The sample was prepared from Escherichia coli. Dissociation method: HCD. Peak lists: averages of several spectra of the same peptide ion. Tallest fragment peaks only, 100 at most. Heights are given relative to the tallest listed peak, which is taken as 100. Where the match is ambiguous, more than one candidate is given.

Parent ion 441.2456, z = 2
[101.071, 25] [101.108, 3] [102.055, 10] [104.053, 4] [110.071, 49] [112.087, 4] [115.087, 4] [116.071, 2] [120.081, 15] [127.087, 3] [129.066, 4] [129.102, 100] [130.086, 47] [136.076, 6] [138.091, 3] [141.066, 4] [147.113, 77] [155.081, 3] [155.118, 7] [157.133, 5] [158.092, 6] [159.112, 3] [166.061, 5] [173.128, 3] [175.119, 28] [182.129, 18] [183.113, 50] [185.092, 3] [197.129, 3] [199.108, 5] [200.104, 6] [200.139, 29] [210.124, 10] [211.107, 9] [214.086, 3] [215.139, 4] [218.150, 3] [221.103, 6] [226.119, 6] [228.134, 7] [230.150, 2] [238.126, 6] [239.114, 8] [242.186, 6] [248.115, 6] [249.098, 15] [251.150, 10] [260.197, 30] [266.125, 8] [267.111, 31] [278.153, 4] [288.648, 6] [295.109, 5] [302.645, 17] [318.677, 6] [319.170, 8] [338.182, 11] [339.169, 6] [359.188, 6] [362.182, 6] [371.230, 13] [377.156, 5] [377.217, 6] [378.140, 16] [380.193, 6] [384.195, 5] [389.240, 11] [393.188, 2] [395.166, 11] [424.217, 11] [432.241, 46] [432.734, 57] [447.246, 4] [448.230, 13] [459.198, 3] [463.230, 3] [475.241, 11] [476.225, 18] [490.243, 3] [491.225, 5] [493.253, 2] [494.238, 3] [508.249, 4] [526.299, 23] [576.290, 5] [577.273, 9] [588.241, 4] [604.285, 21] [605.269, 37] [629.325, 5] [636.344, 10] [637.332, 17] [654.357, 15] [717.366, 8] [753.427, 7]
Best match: QVQHELK
Match probability: 99%
Modified residues: none
Molecular formula: C38H64N12O12
Monoisotopic mass: 880.4767 Da
Explained intensity: 72%
Protein match: Ribosomal RNA small subunit methyltransferase G (rsmG, P0A6U5)
Taxon: Escherichia coli
Residues the ladder does not order: none
Fragment annotation: 101.071 = a1; 101.108 = K immonium; 102.055 = E immonium; 110.071 = H immonium; 129.102 = y1-H2O; 130.086 = y1-NH3; 147.113 = y1; 200.139 = a2; 210.124 = b2-H2O; 211.107 = b2-NH3; 228.134 = b2; 238.126 = b4-H2O++; 239.114 = int(HE-CO); 242.186 = y2-H2O; 249.098 = int(HE-H2O); 260.197 = y2; 266.125 = int(QH); 267.111 = int(HE); 302.645 = b5-H2O++; 318.677 = y5-H2O++; 319.170 = y5-NH3++; 338.182 = b3-H2O; 339.169 = b3-NH3; 359.188 = b6-H2O++; 362.182 = int(HEL-H2O); 371.230 = y3-H2O; 377.156 = int(QHE-H2O); 377.217 = y6++; 380.193 = int(HEL); 389.240 = y3; 395.166 = int(QHE); 432.241 = precursor-H2O++; 432.734 = precursor-NH3++; 475.241 = b4-H2O; 476.225 = b4-NH3; 493.253 = b4; 494.238 = int(VQHE); 508.249 = int(QHEL); 526.299 = y4; 604.285 = b5-H2O; 605.269 = b5-NH3; 636.344 = y5-H2O; 637.332 = y5-NH3; 654.357 = y5; 717.366 = b6-H2O; 753.427 = y6